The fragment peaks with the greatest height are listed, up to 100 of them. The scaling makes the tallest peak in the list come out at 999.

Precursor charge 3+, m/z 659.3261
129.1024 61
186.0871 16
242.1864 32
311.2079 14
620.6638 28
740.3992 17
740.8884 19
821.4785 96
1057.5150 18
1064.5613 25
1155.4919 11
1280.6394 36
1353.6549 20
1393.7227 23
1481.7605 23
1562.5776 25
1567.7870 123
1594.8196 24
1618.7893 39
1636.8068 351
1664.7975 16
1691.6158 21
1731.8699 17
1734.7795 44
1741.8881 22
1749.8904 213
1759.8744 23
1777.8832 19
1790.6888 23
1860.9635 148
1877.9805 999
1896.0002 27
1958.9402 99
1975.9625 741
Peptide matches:
#1 KLS[Phospho]SSISEQDFFVRPR: 60%
#2 KLSS[Phospho]SISEQDFFVRPR: 35%
Too few site-determining ions to place the modification firmly.
Precursor neutral mass: 1974.956 Da
Assignments, assuming the first: prec (1975.9625), y14-H3PO4 (1636.8068), y15-H3PO4 (1749.8904), y13 (1567.7870), y6 (821.4785), y14 (1734.7795), y10 (1280.6394), b2 (242.1864), y8 (1064.5613), y11 (1393.7227), y12++ (740.8884), b10-H3PO4 (1057.5150), b3-H3PO4 (311.2079), b10 (1155.4919)

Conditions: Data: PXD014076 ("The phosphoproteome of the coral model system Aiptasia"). Sample organism: Exaiptasia diaphana. Digestion was done with trypsin. Multiply charged fragments may be listed at their singly charged m/z, since the data were charge-deconvoluted.